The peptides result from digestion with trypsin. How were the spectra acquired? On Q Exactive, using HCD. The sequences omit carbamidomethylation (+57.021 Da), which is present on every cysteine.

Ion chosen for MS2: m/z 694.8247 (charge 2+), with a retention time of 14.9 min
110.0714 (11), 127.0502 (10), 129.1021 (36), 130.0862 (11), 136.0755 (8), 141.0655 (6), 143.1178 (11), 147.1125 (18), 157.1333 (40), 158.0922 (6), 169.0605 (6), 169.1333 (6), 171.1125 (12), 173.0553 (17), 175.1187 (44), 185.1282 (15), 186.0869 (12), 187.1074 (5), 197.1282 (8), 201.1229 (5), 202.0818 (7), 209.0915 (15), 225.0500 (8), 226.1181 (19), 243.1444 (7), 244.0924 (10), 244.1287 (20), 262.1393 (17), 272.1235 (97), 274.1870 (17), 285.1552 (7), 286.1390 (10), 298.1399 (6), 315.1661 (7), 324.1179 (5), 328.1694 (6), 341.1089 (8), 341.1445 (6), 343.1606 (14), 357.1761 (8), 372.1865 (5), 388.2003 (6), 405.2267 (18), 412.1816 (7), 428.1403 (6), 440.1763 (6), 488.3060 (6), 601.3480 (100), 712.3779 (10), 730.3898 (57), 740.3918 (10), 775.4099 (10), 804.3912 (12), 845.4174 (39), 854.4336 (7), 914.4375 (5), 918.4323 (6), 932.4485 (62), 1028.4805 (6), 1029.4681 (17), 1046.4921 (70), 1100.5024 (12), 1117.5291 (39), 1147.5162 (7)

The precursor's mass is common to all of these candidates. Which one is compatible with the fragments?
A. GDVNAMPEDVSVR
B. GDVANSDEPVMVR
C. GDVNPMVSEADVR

Selected: B, GDVANSDEPVMVR. b and y ions with a match: 6 for A, 12 for B and 7 for C.

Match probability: 99%
Marked peaks:
| m/z | ion |
|---|---|
| 175.1187 | y1 |
| 274.1870 | y2 |
| 405.2267 | y3 |
| 601.3480 | y5 |
| 730.3898 | y6 |
| 845.4174 | y7 |
| 932.4485 | y8 |
| 1046.4921 | y9 |
| 1117.5291 | y10 |
| 173.0553 | b2 |
| 272.1235 | b3 |
| 343.1606 | b4 |
| 158.0922 | y1-NH3 |
| 388.2003 | y3-NH3 |
| 712.3779 | y6-H2O |
| 914.4375 | y8-H2O |
| 1028.4805 | y9-H2O |
| 1029.4681 | y9-NH3 |
| 1100.5024 | y10-NH3 |
| 440.1763 | b5-NH3 |
| 244.1287 | a3 |
| 315.1661 | a4 |
| 143.1178 | int. VA-CO |
| 169.1333 | int. PV-CO |
| 171.1125 | int. VA |
| 186.0869 | int. AN |
| 197.1282 | int. PV |
| 202.0818 | int. NS |
| 285.1552 | int. VAN |
| 286.1390 | int. DVA |
| 328.1694 | int. PVM |
| 372.1865 | int. VANS |